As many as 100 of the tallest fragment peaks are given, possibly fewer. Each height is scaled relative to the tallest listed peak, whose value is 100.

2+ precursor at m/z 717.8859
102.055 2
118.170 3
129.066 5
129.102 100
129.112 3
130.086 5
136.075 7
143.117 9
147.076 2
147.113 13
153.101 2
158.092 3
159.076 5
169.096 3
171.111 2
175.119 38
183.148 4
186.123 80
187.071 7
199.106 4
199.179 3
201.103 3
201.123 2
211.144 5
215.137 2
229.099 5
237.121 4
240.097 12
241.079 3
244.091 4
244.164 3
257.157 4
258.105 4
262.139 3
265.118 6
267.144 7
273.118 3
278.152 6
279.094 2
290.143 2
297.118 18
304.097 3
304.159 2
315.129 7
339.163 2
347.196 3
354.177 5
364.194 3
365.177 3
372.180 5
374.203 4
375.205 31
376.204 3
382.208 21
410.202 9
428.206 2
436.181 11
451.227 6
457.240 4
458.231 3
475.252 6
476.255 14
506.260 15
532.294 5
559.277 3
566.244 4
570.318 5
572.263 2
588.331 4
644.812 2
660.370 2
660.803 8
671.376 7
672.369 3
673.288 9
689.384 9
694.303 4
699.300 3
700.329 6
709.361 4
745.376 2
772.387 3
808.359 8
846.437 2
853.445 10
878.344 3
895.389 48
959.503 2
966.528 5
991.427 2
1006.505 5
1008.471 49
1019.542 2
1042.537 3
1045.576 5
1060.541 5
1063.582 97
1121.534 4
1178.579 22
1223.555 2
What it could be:
1. DAGKPLYTITPMK - 99%
Mods: none
Molecular formula: C65H107N15O19S
Cleavages seen: 11 of 12
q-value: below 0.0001
Neutral mass: 1433.757 Da
Residues whose order the peaks leave open: Y7-T8
Peak annotations: 129.102: y1-H2O | 1063.582: y9 | 375.205: y3 | 476.255: y4 | 147.113: y1 | 853.445: y7 | 689.384: int(PLYTIT) | 187.071: b2 | 136.075: Y immonium | 475.252: y8-NH3++ | 451.227: b5-H2O | 278.152: y2 | 159.076: a2 | 130.086: y1-NH3 | 966.528: y8 | 1045.576: y9-H2O | 354.177: b4-H2O | 532.294: y9++ | 374.203: int(PLY) | 257.157: int(AGK) | 244.091: b3 | 364.194: b7-H2O++ | 672.369: y6-H2O | 846.437: b8 | 660.370: y12++
Probably mixed in: EQGIISNQDFER, charge 2, m/z 718.34; its peaks: 175.119: y1 | 258.105: b2 | 304.159: y2 | 315.129: b3 | 808.359: y6 | 895.389: y7 | 1008.471: y8 | 1178.579: y10

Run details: Biological source: Maribacter sp. MAR_2009_72. The sample: strain: MAR_2009_72 (DSM 29384); material: cells; medium: HaHa_100V with 0.3 g/L casamino acids; treatment: galactose; dose: 2 g/L; time: harvest at OD600 0.25. Protease: trypsin. How were the spectra acquired? On Q Exactive HF, using HCD.